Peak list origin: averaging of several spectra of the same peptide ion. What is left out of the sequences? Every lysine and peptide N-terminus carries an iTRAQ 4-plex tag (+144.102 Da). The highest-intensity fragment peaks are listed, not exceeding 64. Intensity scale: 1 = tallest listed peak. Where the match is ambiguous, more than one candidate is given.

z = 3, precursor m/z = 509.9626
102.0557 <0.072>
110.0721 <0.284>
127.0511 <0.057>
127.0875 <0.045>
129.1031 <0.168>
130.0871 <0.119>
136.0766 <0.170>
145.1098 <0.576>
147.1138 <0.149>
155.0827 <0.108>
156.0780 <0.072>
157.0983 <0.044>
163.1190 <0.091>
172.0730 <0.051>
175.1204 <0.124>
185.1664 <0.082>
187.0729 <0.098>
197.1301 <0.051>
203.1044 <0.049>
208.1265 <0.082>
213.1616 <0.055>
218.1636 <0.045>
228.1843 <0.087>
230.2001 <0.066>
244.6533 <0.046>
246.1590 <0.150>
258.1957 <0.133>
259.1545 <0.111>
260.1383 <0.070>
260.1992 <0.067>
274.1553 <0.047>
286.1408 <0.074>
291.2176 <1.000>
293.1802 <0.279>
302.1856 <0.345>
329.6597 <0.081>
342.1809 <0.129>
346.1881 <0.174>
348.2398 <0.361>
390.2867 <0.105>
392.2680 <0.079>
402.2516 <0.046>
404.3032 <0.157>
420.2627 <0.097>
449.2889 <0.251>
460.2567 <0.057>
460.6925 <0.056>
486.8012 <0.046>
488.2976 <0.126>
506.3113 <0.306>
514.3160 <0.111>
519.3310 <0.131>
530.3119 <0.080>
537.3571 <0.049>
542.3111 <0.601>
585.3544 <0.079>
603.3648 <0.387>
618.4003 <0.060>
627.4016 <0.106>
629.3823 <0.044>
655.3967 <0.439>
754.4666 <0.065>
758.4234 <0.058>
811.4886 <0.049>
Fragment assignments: 127.0875 [int(PG-CO)] | 129.1031 [int(VG-CO)] | 145.1098 [whole tag] | 155.0827 [int(PG)] | 157.0983 [int(VG)] | 172.0730 [int(GN)] | 185.1664 [int(VL-CO)] | 197.1301 [int(PV)] | 213.1616 [int(VL)] | 244.6533 [y4-H2O^2] | 259.1545 [b1] | 291.2176 [y1] | 293.1802 [y5-H2O^2] | 302.1856 [y5^2] | 346.1881 [b2] | 348.2398 [y2] | 449.2889 [y3] | 488.2976 [y4-H2O] | 506.3113 [y4] | 514.3160 [a4] | 542.3111 [b4] | 585.3544 [y5-H2O] | 603.3648 [y5] | 627.4016 [a5] | 655.3967 [b5] | 754.4666 [b6] | 811.4886 [b7]
What it could be: {"NSPVLVGNPGTGK": "near certain"}
Mods: only the fixed ones
Share of listed intensity explained: 64%
Bond coverage: 11 of 12

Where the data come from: The origin of the sample is Plasmodium falciparum. Fragmentation = HCD.